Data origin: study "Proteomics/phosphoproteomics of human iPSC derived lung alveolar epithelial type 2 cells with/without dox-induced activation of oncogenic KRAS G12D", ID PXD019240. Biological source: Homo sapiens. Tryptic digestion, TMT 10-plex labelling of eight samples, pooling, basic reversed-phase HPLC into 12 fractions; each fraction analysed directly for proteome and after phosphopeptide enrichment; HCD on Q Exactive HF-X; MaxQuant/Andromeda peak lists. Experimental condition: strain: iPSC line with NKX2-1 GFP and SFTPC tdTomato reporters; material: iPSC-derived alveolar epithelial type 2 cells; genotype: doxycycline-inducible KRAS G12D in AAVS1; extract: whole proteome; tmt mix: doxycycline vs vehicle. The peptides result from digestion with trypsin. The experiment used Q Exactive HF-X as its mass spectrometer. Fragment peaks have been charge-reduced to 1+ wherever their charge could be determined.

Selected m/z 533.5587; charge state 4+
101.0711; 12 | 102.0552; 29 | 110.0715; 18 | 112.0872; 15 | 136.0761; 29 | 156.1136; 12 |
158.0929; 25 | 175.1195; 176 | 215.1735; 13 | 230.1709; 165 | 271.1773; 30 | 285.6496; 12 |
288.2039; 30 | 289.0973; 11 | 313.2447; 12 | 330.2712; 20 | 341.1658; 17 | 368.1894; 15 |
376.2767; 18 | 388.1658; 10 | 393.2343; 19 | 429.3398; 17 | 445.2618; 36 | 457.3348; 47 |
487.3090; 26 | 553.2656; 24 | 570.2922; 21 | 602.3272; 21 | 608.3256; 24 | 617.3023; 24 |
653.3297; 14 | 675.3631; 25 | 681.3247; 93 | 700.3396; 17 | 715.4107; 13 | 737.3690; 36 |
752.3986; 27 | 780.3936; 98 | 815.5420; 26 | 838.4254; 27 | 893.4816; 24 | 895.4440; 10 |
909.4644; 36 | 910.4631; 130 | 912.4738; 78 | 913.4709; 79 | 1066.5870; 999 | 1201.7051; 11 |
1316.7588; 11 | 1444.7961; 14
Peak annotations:
y1: 175.1195
y2: 288.2039
y5: 602.3272
y6: 715.4107
y8: 1201.7051
y10: 1444.7961
b2: 457.3348
y1-NH3: 158.0929
y2-NH3: 271.1773
a1: 330.2712
a2: 429.3398
imm(E): 102.0552
imm(R-NH3): 112.0872
tag ion: 230.1709
Top candidate: (+229.16)-KVTEENK(+229.16)ELANELR 0.65 or K(+229.16)VTEENK(+229.16)ELANELR 0.30
Protein match: Thrombospondin-1 (THBS1, P07996)
Position in protein: 300-313
Organism: Homo sapiens